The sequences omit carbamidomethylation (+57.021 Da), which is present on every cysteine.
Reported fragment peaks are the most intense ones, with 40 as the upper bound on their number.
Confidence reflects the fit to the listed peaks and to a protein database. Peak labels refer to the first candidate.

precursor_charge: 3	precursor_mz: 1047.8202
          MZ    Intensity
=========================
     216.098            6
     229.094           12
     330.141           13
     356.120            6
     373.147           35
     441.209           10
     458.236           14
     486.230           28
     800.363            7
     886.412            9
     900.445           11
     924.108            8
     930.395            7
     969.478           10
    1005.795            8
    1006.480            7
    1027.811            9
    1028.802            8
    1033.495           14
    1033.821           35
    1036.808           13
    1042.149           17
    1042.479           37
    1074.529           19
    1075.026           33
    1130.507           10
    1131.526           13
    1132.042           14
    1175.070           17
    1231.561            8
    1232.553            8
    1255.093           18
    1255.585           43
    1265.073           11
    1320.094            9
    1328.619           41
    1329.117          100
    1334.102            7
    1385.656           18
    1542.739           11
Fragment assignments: 930.395 -> y7+, 1130.507 -> y9+ +SI, 1231.561 -> y10+ +T, 1542.739 -> y13+ +PTL, 900.445 -> y15++ +RT, 1074.529 -> y18++ +PNH, 1175.070 -> y20++ +SN, 1255.093 -> y21++ +C, 1328.619 -> y22++ +F, 373.147 -> b3+ +(carb)-TNN, 486.230 -> b4+ +I, 800.363 -> b13++, 1006.480 -> b17++, 1320.094 -> y22-NH3++, 356.120 -> b3-NH3+, 458.236 -> a4+, 1042.149 -> prec-NH3+++, 1042.479 -> prec-NH3+++ iso1, 1075.026 -> y18++ iso1, 1255.585 -> y21++ iso1, 1329.117 -> y22++ iso1
Proposed peptide: (carb)-TNNIFCSNPNHRTPTLTSIYCRGCSK (strong)
Theoretical neutral mass: 3140.4339 Da; Error: +1.6 ppm; Bond coverage: 10 of 25; Protein's organism: Homo sapiens; Measured neutral mass: 3140.439 Da; Residues the ladder does not order: T1-N3, S7-N8, P9-H11, R12-T13, P14-L16, S18-I19, Y20-K26

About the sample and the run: The sample under study is from Homo sapiens. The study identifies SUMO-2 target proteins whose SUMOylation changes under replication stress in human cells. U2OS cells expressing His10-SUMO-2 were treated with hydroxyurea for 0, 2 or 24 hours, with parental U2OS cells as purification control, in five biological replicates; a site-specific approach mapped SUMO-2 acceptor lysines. Sample conditions: strain: U2OS; treatment: hydroxyurea; time: 24 h; extract: His10-SUMO-2 conjugate purification (denaturing). The enzyme used for digestion was trypsin. For these spectra the fragmentation method was HCD.